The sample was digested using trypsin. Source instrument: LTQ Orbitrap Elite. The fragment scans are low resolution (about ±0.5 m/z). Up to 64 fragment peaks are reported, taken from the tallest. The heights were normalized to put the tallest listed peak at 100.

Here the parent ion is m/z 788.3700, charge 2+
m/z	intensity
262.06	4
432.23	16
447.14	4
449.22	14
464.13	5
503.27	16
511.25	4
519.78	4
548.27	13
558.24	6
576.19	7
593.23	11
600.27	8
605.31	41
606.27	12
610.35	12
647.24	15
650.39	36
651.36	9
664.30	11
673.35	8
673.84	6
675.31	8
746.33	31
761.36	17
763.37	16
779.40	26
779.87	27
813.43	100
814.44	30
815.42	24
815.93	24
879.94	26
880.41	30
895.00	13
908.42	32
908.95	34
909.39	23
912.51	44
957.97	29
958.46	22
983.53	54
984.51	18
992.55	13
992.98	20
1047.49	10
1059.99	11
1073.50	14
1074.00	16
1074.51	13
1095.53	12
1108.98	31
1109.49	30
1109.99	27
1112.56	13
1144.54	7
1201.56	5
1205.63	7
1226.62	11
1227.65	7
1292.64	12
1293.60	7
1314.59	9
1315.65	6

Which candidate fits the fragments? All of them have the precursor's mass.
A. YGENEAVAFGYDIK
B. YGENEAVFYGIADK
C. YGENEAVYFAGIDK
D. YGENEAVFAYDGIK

The answer is C. For the b and y ions, the match counts are 10 for A, 13 for B, 17 for C and 11 for D.

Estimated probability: 99%
Interpreted peaks:
- y7, 813.43
- y9, 983.53
- y8, 912.51
- y6, 650.39
- b8-18, 908.42
- b7-17, 746.33
- y7 M+1, 814.44
- parent-18^2, 779.40
- y9 M+1, 984.51
- y5, 503.27
- b7, 763.37
- y4, 432.23
- b6-17, 647.24
- b9, 1073.50
- y10, 1112.56
- y10-17, 1095.53
- b5, 593.23
- b6, 664.30
- y11, 1226.62
- y6 M+1, 651.36
- b12, 1314.59
- b10, 1144.54
- b5-17, 576.19
- y11 M+1, 1227.65
- b12 M+1, 1315.65
- b11, 1201.56
- b4, 464.13
- y2, 262.06
- b4-17, 447.14